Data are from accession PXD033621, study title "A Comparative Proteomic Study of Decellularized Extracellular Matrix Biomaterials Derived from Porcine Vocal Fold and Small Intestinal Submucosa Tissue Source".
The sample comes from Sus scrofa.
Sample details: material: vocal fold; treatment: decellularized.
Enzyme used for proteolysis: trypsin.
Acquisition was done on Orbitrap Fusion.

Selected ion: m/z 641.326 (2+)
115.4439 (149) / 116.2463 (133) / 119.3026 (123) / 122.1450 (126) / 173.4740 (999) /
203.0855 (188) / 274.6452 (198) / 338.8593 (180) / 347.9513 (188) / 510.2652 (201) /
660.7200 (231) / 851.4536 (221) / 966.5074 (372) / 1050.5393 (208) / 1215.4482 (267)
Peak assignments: b2 at 203.0855; y4 at 510.2652; y7 at 851.4536; y8 at 966.5074
Leading candidate: MALDVEIATYR, probability 90%
Elemental formula: C56H92N14O18S
Calculated monoisotopic mass: 1280.6435 Da
Explained intensity: 26%
Bonds covered: 4 of 10
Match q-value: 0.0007
Neutral mass: 1280.637 Da